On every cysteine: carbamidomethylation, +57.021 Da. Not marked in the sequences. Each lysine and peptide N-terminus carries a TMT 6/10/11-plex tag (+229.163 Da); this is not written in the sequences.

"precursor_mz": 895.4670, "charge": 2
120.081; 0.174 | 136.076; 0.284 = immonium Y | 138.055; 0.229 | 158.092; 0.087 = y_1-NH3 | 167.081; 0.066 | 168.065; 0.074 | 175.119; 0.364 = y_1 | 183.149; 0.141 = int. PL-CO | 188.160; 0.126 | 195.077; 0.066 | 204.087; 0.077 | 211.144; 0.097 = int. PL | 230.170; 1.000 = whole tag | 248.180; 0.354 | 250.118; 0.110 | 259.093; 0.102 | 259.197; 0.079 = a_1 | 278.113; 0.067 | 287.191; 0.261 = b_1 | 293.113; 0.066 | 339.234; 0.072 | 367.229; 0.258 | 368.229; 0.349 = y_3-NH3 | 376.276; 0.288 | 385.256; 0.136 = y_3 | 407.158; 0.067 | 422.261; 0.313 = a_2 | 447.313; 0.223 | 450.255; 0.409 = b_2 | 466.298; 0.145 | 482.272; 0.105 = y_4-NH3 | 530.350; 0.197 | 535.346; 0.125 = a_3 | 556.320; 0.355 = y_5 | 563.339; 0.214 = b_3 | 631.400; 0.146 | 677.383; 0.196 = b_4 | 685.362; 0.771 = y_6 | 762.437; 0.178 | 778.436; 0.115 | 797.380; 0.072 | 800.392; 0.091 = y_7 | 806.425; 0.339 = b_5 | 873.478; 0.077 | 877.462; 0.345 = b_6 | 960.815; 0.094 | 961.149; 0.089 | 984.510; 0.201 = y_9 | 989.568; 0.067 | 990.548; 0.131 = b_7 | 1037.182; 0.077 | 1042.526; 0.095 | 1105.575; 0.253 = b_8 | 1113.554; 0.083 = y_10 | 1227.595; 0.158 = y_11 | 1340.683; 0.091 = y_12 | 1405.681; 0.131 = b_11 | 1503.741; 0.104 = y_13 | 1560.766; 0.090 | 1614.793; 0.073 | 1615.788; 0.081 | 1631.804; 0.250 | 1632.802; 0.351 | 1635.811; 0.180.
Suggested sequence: GYINEAIDEGNPLR
How sure: 0.99
PTMs: only the fixed ones
Formula: C75[13C]4H125N20[15N]O26
Precursor mass error: -0.8 ppm
Intensity explained: 60%
Cleavages seen: 11 of 13
Protein's organism: Homo sapiens
Neutral mass: 1788.919 Da
Termini: one end was not made by the enzyme
Order taken from the database: G10-N11, P12-L13

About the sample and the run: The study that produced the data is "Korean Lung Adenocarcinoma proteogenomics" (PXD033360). The analysed material came from Homo sapiens. The sample: material: lung tissue; clinical group: never-smoker lung adenocarcinoma without EGFR or ALK alteration; extract: tryptic peptides, high-pH reversed-phase fraction, global proteome; fraction: 1. Cleavage enzyme: trypsin. Spectra were acquired by HCD fragmentation; the instrument was Q Exactive.